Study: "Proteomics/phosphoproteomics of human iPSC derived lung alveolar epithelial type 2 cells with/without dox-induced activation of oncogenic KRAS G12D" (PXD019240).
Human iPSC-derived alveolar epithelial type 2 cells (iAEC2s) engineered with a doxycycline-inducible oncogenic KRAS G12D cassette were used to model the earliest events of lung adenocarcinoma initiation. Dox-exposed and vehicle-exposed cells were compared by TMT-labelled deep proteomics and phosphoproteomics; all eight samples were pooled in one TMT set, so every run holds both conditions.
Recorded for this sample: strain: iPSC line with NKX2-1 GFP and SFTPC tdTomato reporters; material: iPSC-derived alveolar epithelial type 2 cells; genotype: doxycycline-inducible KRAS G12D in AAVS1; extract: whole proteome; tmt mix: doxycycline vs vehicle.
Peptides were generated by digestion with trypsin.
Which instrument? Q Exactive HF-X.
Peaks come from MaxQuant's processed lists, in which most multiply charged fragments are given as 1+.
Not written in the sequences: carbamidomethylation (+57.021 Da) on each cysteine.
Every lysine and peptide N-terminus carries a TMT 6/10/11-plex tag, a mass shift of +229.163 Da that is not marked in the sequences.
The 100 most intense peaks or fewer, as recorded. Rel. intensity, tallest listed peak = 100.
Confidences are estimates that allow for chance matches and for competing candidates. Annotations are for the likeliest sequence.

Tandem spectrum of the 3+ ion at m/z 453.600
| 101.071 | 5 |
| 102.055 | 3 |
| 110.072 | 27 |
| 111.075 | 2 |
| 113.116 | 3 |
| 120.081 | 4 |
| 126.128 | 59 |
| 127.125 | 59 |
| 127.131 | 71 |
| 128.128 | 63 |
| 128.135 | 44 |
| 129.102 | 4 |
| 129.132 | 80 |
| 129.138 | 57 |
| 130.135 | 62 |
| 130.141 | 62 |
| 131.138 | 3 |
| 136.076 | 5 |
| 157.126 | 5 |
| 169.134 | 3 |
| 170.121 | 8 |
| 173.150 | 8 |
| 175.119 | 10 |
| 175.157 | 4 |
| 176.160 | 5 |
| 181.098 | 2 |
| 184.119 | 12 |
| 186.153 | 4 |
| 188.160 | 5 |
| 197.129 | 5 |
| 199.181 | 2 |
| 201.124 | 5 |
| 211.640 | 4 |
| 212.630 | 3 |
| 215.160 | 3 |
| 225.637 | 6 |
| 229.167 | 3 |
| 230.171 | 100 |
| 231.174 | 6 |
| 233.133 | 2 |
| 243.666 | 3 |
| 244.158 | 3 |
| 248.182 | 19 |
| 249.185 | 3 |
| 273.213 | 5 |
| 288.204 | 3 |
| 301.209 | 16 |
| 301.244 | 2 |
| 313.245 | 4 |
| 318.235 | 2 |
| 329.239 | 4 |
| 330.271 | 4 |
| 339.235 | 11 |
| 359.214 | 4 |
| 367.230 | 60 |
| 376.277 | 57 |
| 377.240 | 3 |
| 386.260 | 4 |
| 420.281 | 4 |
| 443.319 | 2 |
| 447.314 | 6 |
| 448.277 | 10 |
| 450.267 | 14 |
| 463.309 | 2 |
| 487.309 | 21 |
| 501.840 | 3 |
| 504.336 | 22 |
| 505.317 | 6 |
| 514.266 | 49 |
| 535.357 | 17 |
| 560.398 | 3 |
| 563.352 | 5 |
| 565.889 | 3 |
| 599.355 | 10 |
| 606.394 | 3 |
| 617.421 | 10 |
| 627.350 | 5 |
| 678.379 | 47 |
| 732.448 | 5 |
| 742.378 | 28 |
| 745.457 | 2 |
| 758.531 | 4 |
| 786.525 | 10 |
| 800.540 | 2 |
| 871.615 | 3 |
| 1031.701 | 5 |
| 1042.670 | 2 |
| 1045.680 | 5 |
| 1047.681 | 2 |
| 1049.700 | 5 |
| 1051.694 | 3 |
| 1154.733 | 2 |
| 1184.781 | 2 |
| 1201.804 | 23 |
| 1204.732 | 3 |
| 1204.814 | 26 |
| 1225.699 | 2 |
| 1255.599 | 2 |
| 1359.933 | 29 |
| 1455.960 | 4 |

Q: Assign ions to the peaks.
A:
* 101.071 = Q immonium
* 110.072 = H immonium
* 111.075 = H immonium iso1
* 126.128 = tag reporter
* 127.125 = tag reporter
* 127.131 = tag reporter
* 128.128 = tag reporter
* 128.135 = tag reporter
* 129.132 = tag reporter
* 129.138 = tag reporter
* 130.135 = tag reporter
* 130.141 = tag reporter
* 131.138 = tag reporter
* 184.119 = b1^2+
* 230.171 = whole tag
* 231.174 = whole tag iso1
* 244.158 = y2-NH3^2+
* 339.235 = a1
* 367.230 = b1
* 376.277 = y1
* 450.267 = b2-CH4SO
* 487.309 = y2-NH3
* 504.336 = y2
* 514.266 = b2
* 563.352 = b3-CH4SO
* 599.355 = a3
* 617.421 = y3
* 627.350 = b3
* 678.379 = b4-CH4SO
* 732.448 = y4
* 742.378 = b4

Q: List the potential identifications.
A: HM(+15.99)LDLQK
Confidence: secure

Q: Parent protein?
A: Endophilin-B2 (SH3GLB2, Q9NR46), residues 270 to 276.

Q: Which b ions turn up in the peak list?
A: b1, b2, b3 and b4.